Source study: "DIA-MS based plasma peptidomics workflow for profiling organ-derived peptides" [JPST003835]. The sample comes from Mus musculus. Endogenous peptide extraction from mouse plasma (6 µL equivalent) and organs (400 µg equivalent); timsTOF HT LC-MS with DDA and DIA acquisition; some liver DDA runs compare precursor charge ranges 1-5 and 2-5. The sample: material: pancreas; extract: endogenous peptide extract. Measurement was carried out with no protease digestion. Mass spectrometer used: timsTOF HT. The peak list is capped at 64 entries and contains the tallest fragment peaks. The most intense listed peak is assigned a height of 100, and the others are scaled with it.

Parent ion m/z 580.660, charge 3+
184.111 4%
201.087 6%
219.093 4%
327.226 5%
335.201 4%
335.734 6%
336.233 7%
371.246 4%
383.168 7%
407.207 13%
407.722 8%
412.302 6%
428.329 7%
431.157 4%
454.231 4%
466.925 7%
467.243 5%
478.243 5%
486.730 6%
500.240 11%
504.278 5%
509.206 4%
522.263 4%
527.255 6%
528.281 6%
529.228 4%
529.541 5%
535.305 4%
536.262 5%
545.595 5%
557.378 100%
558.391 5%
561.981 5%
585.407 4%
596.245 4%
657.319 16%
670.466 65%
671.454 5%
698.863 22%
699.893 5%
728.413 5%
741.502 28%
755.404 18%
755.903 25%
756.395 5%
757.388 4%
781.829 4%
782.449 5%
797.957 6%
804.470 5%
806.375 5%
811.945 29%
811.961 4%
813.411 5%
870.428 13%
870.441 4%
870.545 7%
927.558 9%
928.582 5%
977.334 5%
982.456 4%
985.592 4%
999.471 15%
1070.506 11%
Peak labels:
  201.09 int EA
  327.23 y6-17^2
  335.73 y6^2
  371.25 y7^2
  407.21 b8^2
  466.93 y14^3
  500.24 b10^2
  527.26 b11-17^2
  528.28 b5
  557.38 y5
  657.32 b6
  670.47 y6
  698.86 b14^2
  699.89 y14^2
  741.50 y7
  755.40 b15^2
  755.90 b15^2 M+1
  756.40 b7
  811.95 b16^2
  813.41 b8
  870.43 b9
  870.55 y8
  927.56 y9
  982.46 b10-17
  999.47 b10
  1070.51 b11
Peptide: KVNADEVGGEALGRLLV - near certain
Elemental formula: C75H130N22O25; Intensity explained: 70%; Backbone bonds with an ion: 12 of 16; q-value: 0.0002; Species: Mus musculus; Order taken from the database: K1-N3, A4-D5, G13-R14